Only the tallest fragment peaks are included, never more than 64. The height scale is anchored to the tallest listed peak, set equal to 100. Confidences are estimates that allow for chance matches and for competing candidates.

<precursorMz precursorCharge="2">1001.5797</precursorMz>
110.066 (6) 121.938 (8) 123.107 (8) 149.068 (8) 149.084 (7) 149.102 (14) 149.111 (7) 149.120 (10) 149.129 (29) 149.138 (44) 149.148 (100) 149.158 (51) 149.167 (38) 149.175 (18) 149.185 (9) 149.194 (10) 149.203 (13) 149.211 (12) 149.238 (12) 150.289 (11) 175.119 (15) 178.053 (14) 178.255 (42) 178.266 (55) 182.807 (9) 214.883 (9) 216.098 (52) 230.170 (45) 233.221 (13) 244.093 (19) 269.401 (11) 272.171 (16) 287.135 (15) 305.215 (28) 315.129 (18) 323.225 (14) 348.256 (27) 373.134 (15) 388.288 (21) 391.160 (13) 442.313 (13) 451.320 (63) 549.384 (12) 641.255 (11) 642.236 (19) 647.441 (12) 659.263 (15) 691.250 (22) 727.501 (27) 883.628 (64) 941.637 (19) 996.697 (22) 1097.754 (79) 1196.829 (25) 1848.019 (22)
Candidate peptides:
1. TNAENEFVTIK(+304.21)K(+304.21) - 99%
Elemental formula: C77[13C]14H150N18[15N]4O27
Precursor error: +2.8 ppm
Explained intensity: 35%
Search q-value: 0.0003
Stretches of unproven order: T1-N2, E4-E6
Ion assignments: 1097.754: y4, 883.628: y2, 451.320: y1, 216.098: b2, 305.215: cleaved tag, 1196.829: y5, 996.697: y3, 642.236: b6-NH3, 315.129: internal-NAE, 287.135: b3, 659.263: b6, 373.134: internal-ENE, 391.160: internal-NEF, 647.441: internal-TIK(+304.21), 641.255: b6-H2O

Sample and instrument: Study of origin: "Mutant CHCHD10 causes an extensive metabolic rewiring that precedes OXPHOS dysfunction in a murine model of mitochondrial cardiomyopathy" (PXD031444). Source organism: Mus musculus. Recorded for this sample: material: heart. The peptides result from digestion with trypsin. Fragment spectra were generated by HCD and measured on Orbitrap Fusion Lumos.